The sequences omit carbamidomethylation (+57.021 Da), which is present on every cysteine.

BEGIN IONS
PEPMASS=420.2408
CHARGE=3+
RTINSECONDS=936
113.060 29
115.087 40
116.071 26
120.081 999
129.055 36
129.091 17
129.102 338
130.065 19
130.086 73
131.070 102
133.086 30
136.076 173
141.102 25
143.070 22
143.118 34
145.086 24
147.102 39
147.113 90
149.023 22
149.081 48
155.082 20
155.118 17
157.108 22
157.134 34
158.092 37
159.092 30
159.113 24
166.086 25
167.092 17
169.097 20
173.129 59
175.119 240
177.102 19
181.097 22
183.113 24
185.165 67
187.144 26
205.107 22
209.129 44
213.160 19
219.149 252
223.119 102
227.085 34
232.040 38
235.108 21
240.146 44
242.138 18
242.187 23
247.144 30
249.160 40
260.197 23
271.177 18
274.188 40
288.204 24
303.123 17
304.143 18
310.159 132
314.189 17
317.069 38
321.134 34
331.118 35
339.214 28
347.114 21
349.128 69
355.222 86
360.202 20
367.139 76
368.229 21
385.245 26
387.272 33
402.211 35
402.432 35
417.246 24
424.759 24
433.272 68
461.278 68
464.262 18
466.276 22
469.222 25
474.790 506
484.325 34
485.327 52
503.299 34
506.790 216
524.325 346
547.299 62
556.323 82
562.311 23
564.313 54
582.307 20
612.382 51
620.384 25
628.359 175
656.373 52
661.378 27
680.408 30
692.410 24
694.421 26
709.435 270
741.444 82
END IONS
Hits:
- FVM[Oxidation]RPPQVLR	99%
Molecular formula: C57H95N17O13S | Calculated monoisotopic mass: 1257.7016 Da | Precursor mass error: -0.8 ppm | Source protein: Eukaryotic translation initiation factor 2 subunit 2 (eIF2beta, P41375) | Position in protein: 181-190 | Neutral mass: 1257.701 Da
Assignments:
- 175.119: y1
- 288.204: y2
- 387.272: y3
- 612.382: y5
- 709.435: y6
- 355.222: y6++
- 433.272: y7++
- 506.790: y8++
- 556.323: y9++
- 247.144: b2
- 157.108: y1-H2O
- 158.092: y1-NH3
- 271.177: y2-NH3
- 692.410: y6-NH3
- 424.759: y7-NH3++
- 474.790: y8-CH4SO++
- 524.325: y9-CH4SO++
- 219.149: a2
- 120.081: imm F

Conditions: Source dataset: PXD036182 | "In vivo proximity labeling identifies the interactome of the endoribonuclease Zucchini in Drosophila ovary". Source species: Drosophila melanogaster. Conditions of this sample: material: ovary; genotype: transgenic Zucchini-TurboID; treatment: bait: Zucchini-TurboID; extract: streptavidin-enriched biotinylated peptides. The digesting enzyme was trypsin. Fragmentation by HCD; spectra measured on Orbitrap Eclipse.